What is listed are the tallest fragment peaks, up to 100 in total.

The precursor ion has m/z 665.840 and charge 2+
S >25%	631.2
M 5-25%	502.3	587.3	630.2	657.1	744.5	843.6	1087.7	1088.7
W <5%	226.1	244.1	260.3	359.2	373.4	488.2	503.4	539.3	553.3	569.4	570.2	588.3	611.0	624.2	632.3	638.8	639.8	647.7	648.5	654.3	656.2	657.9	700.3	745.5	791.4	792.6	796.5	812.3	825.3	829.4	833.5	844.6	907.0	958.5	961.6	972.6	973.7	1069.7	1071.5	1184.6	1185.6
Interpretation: NEDEVLEEILK [confident, 99%]
From protein: Uncharacterized protein (B2M23_01415, A0AAC9W1R6) | Position in protein: 345-355 | Residues whose order the peaks leave open: N1-E2, E8-I9
Assigned peaks:
- 244.1: b(2)
- 488.2: b(4)
- 502.3: y(4)
- 503.4: y(4) 13C
- 587.3: b(5)
- 588.3: b(5) 13C
- 631.2: y(5)
- 632.3: y(5) 13C
- 657.1: precursor-H2O(2+)
- 700.3: b(6)
- 744.5: y(6)
- 745.5: y(6) 13C
- 829.4: b(7)
- 843.6: y(7)
- 844.6: y(7) 13C
- 972.6: y(8)
- 973.7: y(8) 13C
- 1071.5: b(9)
- 1087.7: y(9)
- 1088.7: y(9) 13C
- 1184.6: b(10)
- 1185.6: b(10) 13C

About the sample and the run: Origin (species): Eubacterium limosum. Conditions of this sample: strain: ATCC 8486; material: cells; medium: defined medium with 50 mM proline betaine; treatment: growth substrate proline betaine. Protease: trypsin. Spectra were acquired on Orbitrap Fusion. Fragment masses are of low resolution, good to about 0.5 m/z.